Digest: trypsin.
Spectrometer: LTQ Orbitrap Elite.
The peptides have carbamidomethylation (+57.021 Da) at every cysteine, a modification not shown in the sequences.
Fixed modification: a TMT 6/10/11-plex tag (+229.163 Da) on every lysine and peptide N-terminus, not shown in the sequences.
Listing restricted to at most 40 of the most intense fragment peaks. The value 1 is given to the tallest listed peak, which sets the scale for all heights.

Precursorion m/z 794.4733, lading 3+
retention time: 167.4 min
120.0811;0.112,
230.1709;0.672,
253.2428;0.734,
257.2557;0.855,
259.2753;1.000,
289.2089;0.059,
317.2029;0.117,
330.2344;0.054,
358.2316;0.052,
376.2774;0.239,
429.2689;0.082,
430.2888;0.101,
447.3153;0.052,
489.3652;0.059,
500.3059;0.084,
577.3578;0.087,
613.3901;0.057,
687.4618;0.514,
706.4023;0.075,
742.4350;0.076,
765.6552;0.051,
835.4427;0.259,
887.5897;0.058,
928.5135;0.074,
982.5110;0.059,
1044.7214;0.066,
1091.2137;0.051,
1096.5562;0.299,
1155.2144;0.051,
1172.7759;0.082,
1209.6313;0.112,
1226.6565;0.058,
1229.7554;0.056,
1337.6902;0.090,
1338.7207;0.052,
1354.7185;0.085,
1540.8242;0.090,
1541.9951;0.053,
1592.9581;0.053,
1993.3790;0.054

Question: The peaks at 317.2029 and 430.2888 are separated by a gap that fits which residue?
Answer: Subtraction gives 113.0859, which matches the residue mass of leucine or isoleucine (L/I) (113.0841).

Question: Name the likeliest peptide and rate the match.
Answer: SIFEEFNIQKPTIK, probability 99%

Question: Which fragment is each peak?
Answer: 230.1709 = whole tag, 687.4618 = y4, 1096.5562 = b7, 835.4427 = b5, 376.2774 = y1, 317.2029 = b1, 120.0811 = immonium F, 1209.6313 = b8, 430.2888 = b2, 1337.6902 = b9, 577.3578 = b3, 1172.7759 = y6, 706.4023 = b4, 1044.7214 = y5, 489.3652 = y2, 289.2089 = a1, 982.5110 = b6

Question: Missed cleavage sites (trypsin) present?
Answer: It has none.

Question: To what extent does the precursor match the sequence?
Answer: m/z (calc) = 794.4731; error = +0.3 ppm.

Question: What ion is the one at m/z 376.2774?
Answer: m/z 376.2774 corresponds to y1, i.e. the last residue (K), charge 1+.